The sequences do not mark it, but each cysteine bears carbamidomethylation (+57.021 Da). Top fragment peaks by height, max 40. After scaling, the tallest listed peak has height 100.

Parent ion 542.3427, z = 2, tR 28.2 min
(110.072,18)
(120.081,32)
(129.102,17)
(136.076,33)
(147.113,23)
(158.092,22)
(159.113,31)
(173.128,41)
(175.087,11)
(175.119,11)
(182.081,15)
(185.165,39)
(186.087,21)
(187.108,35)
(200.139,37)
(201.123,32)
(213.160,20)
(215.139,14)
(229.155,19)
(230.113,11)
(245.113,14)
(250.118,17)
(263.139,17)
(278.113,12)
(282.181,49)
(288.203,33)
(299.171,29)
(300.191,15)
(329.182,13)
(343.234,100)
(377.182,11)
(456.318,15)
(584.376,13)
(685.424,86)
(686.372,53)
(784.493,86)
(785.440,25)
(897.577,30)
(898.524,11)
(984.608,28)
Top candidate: VSIVTQIPVK
Assignment confidence: firm
Molecular formula: C50H90N12O14 | Calculated mass: 1082.6699 Da | Precursor error: +0.8 ppm | Share of listed intensity explained: 62% | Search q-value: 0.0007 | Measured neutral mass: 1082.671 Da
Labelled peaks: 129.10 y(1)-H2O, 147.11 y(1), 159.11 a(2), 173.13 int. SI-CO, 185.17 int. IV-CO, 187.11 b(2), 201.12 int. SI, 213.16 int. IV, 229.16 y(2)-NH3, 230.11 int. TQ, 282.18 b(3)-H2O, 300.19 b(3), 329.18 int. VTQ, 343.23 y(3), 456.32 y(4), 584.38 y(5), 685.42 y(6), 784.49 y(7), 897.58 y(8), 984.61 y(9)

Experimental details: organism=Legionella pneumophila. Enzymatic digestion was performed using trypsin. Acquisition: HCD on Q Exactive.